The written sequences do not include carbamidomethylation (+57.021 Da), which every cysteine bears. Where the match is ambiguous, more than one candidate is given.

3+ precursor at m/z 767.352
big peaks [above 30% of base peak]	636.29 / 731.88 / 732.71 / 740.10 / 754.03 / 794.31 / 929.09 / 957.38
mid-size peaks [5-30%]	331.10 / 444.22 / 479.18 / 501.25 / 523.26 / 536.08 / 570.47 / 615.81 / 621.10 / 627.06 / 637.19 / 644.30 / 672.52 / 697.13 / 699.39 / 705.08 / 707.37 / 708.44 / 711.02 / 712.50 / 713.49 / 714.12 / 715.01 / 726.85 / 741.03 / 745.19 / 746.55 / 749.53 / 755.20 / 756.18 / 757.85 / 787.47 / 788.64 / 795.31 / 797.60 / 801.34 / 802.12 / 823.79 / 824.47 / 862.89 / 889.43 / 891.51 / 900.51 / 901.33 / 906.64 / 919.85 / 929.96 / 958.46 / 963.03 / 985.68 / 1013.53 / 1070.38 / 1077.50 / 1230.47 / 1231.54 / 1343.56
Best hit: VACIGPTGEQGCLYSAIM[Oxidation]NDK
Probability correct: 0.99
Calculated mass: 2299.0283 Da; Share of listed intensity explained: 52%; Backbone bonds with an ion: 12 of 20; Measured neutral mass: 2299.034 Da; Stretches of unproven order: V1-C3, P6-T7, G8-Q10, G11-L13, N19-D20
Assignments: 523.26 [y4], 636.29 [y5], 707.37 [y6], 794.31 [y7], 957.38 [y8], 479.18 [y8^2], 644.30 [y11^2], 801.34 [y14^2], 900.51 [y16^2], 929.09 [y17^2], 985.68 [y18^2], 331.10 [b3], 444.22 [b4], 501.25 [b5], 1013.53 [b10], 1343.56 [b13], 672.52 [b13^2], 754.03 [b14^2], 797.60 [b15^2], 889.43 [b17^2], 963.03 [b18^2], 1077.50 [b20^2], 891.51 [y16-H2O^2], 919.85 [y17-H2O^2], 615.81 [y10^2 or b12^2], 699.39 [b7 or y12-H2O^2], 1070.38 [y9 or b11], 637.19 [y5 M+1], 795.31 [y7 M+1], 958.46 [y8 M+1]

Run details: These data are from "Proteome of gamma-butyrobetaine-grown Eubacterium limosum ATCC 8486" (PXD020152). The sample analysed here came from Eubacterium limosum. The sample: strain: ATCC 8486; genome: CP019962.1; material: cells; treatment: gamma-butyrobetaine as growth substrate; dose: 50 mM; medium: defined anaerobic low salt medium. Protease used: trypsin. The instrument in this experiment was Orbitrap Fusion. Expect fragment mass errors of up to 0.5 m/z.